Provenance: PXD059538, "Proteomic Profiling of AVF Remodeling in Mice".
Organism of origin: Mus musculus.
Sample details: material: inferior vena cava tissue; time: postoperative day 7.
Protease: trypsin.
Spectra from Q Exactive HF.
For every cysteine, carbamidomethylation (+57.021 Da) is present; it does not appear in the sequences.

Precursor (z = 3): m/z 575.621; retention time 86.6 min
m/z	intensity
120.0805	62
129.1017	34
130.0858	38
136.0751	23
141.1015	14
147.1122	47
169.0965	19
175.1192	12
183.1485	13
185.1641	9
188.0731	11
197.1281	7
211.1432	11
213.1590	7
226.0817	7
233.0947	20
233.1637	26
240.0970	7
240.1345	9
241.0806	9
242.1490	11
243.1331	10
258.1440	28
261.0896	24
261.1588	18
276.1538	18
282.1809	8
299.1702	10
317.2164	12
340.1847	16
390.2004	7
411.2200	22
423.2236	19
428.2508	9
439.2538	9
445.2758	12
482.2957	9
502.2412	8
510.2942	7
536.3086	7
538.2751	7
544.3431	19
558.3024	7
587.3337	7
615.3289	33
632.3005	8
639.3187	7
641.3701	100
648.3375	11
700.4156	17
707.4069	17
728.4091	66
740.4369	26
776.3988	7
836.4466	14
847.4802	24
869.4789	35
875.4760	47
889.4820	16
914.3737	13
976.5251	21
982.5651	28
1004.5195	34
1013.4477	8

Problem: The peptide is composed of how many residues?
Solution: The peptide is 14 residues long.

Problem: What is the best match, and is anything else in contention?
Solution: FLENQEQEYVQAVK (confidence 99%)

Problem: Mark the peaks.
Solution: 120.0805 -> F immonium, 147.1122 -> y1, 130.0858 -> y1-NH3, 129.1017 -> y1-H2O, 233.1637 -> a2, 136.0751 -> Y immonium, 544.3431 -> y5, 261.1588 -> b2, 707.4069 -> y6, 836.4466 -> y7, 445.2758 -> y4, 317.2164 -> y3, 299.1702 -> internal VQA, 428.2508 -> y4-NH3, 632.3005 -> b5, 390.2004 -> b3, 538.2751 -> y9-H2O^2+

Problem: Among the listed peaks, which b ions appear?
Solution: b2, b3 and b5.